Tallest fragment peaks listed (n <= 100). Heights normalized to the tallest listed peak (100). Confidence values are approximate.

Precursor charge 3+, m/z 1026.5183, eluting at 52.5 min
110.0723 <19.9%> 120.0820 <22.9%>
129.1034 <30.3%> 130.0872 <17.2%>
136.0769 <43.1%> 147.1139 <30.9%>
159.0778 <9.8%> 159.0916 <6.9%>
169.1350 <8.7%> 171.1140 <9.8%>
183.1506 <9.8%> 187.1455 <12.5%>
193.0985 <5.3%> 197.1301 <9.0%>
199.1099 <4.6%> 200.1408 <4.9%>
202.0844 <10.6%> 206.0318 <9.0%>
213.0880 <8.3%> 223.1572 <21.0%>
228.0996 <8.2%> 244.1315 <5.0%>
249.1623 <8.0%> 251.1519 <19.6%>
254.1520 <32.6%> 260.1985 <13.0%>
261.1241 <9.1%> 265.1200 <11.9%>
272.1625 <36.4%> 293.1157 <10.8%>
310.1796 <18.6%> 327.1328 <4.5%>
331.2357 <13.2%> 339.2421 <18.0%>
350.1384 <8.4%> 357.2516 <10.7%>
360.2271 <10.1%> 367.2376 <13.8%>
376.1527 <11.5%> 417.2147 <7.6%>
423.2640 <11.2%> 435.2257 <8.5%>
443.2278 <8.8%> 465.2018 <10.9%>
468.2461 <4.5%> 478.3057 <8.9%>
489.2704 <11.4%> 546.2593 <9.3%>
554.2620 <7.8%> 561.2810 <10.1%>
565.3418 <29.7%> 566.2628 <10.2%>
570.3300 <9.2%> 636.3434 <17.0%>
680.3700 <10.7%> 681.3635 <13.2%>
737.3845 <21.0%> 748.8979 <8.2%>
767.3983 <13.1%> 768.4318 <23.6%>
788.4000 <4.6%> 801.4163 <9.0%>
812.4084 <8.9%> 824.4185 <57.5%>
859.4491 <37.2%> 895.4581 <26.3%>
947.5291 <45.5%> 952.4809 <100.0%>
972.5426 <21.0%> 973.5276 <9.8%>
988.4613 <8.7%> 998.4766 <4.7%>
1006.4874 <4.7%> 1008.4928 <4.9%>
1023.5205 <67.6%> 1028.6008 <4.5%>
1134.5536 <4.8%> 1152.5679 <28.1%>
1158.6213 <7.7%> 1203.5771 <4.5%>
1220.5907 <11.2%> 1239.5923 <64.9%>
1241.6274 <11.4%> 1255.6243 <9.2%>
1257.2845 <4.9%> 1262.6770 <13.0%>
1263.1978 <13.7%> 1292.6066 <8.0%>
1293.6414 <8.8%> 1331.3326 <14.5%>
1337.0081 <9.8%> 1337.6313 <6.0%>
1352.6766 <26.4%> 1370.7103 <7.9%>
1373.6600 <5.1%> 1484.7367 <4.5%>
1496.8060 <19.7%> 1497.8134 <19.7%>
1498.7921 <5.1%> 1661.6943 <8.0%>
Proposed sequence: TYLPQLTTEKVGSFC[Carbamidomethyl]LSEAGAGSDSFALK 90%
Formula: C136H213N33O46S | Calculated mass: 3076.5063 Da | Error: +8.7 ppm | Explained intensity: 42% | Source protein: Short/branched chain specific acyl-CoA dehydrogenase, mitochondrial (ACADSB, P45954) | Precursor neutral mass: 3076.533 Da
Fragment matches: y1 147.11; y2 260.20; y3 331.24; y4 478.31; y5 565.34; y6 680.37; y7 767.40; y8 824.42; y9 895.46; y10 952.48; y11 1023.52; y12 1152.57; y13 1239.59; y14 1352.68; b2 265.12; y1-18 129.10; y1-17 130.09; y11-17 1006.49; y12-18 1134.55; y25-17(2+) 1293.64; b10-17 1158.62; int VGS 244.13; int DSF 350.14; immonium F 120.08; immonium Y 136.08

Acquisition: Organism of origin: Homo sapiens. Spectra were acquired by HCD fragmentation.